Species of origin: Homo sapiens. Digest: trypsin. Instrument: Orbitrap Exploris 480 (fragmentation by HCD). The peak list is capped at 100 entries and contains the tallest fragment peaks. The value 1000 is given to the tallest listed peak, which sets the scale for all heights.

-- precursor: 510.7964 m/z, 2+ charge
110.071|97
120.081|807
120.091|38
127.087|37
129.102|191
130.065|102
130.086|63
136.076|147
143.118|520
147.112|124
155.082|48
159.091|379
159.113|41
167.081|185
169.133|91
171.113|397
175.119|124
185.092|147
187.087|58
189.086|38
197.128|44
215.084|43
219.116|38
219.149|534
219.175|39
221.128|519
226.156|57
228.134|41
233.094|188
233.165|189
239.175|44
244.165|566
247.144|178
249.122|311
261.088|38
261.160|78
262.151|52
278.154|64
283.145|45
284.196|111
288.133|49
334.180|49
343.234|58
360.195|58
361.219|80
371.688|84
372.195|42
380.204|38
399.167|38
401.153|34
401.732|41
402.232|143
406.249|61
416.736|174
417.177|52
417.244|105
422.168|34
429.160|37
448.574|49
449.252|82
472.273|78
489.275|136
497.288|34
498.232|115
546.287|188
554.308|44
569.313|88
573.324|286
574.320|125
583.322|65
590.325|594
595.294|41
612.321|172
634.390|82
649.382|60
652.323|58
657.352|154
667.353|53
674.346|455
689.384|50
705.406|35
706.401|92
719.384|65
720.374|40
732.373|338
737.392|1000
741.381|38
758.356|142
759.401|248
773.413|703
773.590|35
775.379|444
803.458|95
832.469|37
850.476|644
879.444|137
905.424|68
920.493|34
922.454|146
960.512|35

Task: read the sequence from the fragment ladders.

The neutral mass of the precursor (m/z 510.7964, 2+) is 1019.578 Da.

y series, read from the C-terminus, starting from water plus a proton (19.018):
y1 175.119: +156.101 = R
y2 262.151: +87.032 = S
y3 361.219: +99.068 = V
y4 489.275: +128.056 = Q
y5 590.325: +101.050 = T
y6 737.392: +147.067 = F
y7 850.476: +113.084 = L/I
From the end of the y ladder to the whole peptide (MH+): 170.11 = a gap that may be A + V, or G + L/I (this step gives no order)

b series, N-terminal residue first, counted from a proton (1.007):
b2 171.113: +170.106 = a gap that may be A + V, or G + L/I (this step gives no order)
b3 284.196: +113.083 = L/I

From these steps alone: <gap 170.106>LFTQVSR. L = Leu or Ile.

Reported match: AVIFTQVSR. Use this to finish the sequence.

170.106 = AV (calculated 170.106)
The whole peptide comes to 1019.576 Da, against 1019.578 measured.

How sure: 99%
Interpreted peaks:
mz,ion
120.081,imm. F
143.118,a2
171.113,b2
175.119,y1
262.151,y2
284.196,b3
360.195,y6-H2O^2+
361.219,y3
416.736,y7-H2O^2+
489.275,y4
590.325,y5
719.384,y6-H2O
737.392,y6
832.469,y7-H2O
850.476,y7
Apparently also in the isolation window: EMWTEVPK, 2+, precursor 510.24. Ions: y1 147.112, y2 244.165, b2 261.088, y3 343.234, y4 472.273, y5 573.324, y6 759.401